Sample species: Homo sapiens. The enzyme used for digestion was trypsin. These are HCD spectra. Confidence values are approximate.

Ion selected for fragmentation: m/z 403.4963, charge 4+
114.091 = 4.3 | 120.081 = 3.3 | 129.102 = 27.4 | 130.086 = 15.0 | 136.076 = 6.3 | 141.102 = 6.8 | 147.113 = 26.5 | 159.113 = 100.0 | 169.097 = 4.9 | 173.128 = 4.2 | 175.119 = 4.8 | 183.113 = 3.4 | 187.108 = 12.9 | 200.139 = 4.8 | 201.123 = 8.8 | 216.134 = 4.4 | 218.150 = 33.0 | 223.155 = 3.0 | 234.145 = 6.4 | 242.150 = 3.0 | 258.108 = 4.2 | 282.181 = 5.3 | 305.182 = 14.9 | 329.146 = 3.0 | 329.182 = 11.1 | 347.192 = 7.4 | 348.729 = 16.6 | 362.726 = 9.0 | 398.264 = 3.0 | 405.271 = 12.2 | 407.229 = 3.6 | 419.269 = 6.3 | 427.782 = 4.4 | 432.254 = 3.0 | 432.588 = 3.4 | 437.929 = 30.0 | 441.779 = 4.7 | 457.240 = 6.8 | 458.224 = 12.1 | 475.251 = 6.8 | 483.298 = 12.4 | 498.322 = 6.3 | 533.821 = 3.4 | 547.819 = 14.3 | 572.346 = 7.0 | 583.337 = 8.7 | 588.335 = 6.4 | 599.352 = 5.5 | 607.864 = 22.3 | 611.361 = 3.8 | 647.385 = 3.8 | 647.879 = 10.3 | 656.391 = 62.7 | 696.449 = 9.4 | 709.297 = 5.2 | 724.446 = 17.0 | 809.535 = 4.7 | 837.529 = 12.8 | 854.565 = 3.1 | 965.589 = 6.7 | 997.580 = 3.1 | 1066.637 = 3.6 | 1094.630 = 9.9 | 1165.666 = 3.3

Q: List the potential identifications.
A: ISVPAKRTGILQEAK
Match probability: 99%

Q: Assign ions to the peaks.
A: 147.113 = y1+; 218.150 = y2+; 347.192 = y3+; 475.251 = y4+; 588.335 = y5+; 572.346 = y10++; 607.864 = y11++; 656.391 = y12++; 437.929 = y12+++; 201.123 = b2+; 129.102 = y1-H2O+; 130.086 = y1-NH3+; 200.139 = y2-H2O+; 329.182 = y3-H2O+; 457.240 = y4-H2O+; 458.224 = y4-NH3+; 997.580 = y9-H2O+; 599.352 = y11-NH3++; 647.385 = y12-H2O++; 647.879 = y12-NH3++; 183.113 = b2-H2O+; 282.181 = b3-H2O+; 173.128 = a2+; 141.102 = int PA-CO; 159.113 = int SV-CO; 169.097 = int PA; 187.108 = int SV; 242.150 = int LQ; 258.108 = int QE; 329.146 = int QEA; 611.361 = int PAKRTG

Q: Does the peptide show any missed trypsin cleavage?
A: Cleavage did not occur after K6 and R7; the total is 2.

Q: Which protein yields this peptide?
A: Synaptopodin-2 (SYNPO2, Q9UMS6), residues 674 to 688.